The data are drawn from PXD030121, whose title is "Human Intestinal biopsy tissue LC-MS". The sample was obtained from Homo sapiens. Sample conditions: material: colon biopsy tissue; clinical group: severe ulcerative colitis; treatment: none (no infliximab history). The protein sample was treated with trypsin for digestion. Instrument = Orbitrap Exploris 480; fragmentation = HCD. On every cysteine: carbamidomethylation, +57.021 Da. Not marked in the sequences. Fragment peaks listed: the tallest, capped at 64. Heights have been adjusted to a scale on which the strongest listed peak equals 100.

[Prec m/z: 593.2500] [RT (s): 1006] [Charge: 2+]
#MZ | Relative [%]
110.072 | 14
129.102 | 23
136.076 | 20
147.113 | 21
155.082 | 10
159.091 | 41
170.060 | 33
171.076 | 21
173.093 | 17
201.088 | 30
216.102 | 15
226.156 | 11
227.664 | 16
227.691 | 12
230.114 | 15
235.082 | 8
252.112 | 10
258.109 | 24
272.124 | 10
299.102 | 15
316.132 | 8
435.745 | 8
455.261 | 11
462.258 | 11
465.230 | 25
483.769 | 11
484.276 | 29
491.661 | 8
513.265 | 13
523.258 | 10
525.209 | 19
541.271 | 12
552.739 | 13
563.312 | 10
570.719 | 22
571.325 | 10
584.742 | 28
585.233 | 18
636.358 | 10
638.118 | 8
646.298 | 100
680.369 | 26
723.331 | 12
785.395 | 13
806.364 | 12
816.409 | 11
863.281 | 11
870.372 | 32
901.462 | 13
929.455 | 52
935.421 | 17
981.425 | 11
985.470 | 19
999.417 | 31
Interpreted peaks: 159.091 immonium W; 870.372 y7; 999.417 y8; 584.742 prec-NH3++; 129.102 y1-H2O; 147.113 y1; 935.421 y8-CH4SO; 723.331 y6; 462.258 y4; 563.312 y5; 316.132 b2
Match: WEM(ox)CTSIDK [0.99]
PTMs: oxidation on M3
Formula: C49H76N12O18S2
Calculated monoisotopic mass: 1184.4842 Da
Error: +1.1 ppm
Bond coverage: 6 of 8
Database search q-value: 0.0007
Source protein: Tissue alpha-L-fucosidase (FUCA1, P04066)
Organism: Homo sapiens